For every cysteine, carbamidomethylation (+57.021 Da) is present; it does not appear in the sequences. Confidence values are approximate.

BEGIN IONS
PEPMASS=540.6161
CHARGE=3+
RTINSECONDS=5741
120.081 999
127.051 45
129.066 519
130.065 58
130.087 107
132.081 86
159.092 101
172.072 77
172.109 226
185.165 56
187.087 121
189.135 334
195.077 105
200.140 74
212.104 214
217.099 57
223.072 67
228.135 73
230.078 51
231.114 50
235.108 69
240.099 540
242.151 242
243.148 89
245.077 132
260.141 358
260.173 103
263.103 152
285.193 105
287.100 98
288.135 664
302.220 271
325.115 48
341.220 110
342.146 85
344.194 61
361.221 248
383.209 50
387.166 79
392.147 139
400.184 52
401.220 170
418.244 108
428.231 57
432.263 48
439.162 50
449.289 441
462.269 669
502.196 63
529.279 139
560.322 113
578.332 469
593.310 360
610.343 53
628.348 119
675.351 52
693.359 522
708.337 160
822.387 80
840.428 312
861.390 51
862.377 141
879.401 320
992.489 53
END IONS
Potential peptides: {"TWIQVIGNDMTTAR[+14.0157]": "90%"}
Modifications: methylation on R14; Chemical formula: C70H114N20O22S; Monoisotopic mass: 1618.8137 Da; Mass error: +7.9 ppm; Bonds covered: 12 of 13; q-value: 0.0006; Neutral mass: 1618.826 Da
Assigned peaks:
- 159.09: imm W
- 172.11: y1-NH3
- 189.14: y1
- 243.15: y2-NH3
- 260.14: a2
- 260.17: y2
- 287.10: int GND
- 288.14: b2
- 341.22: int IQV
- 344.19: y3-NH3
- 361.22: y3
- 383.21: b3-H2O
- 400.18: int IGND
- 401.22: b3
- 428.23: int WIQ
- 462.27: y4
- 529.28: b4
- 593.31: y5
- 610.34: b5-H2O
- 628.35: b5
- 708.34: y6
- 822.39: y7
- 861.39: y8-H2O
- 862.38: y8-NH3
- 879.40: y8
- 992.49: y9

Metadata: Species in the dataset: Candidatus Kuenenia stuttgartensis and Candidatus Brocadia sapporoensis. Recorded for this sample: material: enrichment culture biomass. Digestion of the proteins employed trypsin. Instrument: Q Exactive; fragmentation: HCD.